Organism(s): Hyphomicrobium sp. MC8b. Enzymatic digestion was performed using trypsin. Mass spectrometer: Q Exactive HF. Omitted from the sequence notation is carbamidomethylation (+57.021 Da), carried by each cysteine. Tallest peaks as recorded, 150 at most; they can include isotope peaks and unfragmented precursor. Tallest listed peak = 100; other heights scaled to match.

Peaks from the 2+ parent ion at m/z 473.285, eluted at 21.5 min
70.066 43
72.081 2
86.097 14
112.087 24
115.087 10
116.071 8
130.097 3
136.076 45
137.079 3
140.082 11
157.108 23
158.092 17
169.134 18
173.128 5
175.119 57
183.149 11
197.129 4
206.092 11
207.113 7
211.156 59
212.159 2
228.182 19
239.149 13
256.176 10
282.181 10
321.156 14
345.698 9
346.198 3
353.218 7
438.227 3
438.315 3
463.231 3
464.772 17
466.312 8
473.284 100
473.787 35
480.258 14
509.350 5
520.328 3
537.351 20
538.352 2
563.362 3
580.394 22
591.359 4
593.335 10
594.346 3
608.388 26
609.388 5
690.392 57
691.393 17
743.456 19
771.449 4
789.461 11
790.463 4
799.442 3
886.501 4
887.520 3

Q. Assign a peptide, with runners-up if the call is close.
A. RVPLAAYR (confident)

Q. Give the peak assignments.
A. precursor++ (473.284) | y6 (690.392) | y1 (175.119) | Y immonium (136.076) | P immonium (70.066) | precursor++ isotope (473.787) | b6 (608.388) | R-NH3 immonium (112.087) | y1-H2O (157.108) | a6 (580.394) | b5 (537.351) | a7 (743.456) | a2 (228.182) | int(VP-CO) (169.134) | y6 isotope (691.393) | y1-NH3 (158.092) | precursor-NH3++ (464.772) | y4 (480.258) | y2-NH3 (321.156) | L/I immonium (86.097) | b2-NH3 (239.149) | y7 (789.461) | b2 (256.176) | int(PLA) (282.181) | y5 (593.335) | y6++ (345.698) | b4 (466.312) | int(PLAA) (353.218) | b6 isotope (609.388) | b7 (771.449) | int(VP) (197.129) | b6-NH3 (591.359) | y7 isotope (790.463) | y6++ isotope (346.198) | a4 (438.315) | b5-NH3 (520.328) | Y immonium isotope (137.079) | y4-NH3 (463.231) | V immonium (72.081) | b5 isotope (538.352)

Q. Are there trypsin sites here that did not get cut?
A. The count is 1, after R1.

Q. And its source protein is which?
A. DNA gyrase subunit A (gyrA, A0A1I7N2R8, Hyphomicrobium facile), residues 552 to 559 (not unique: other genes encoding it, 1).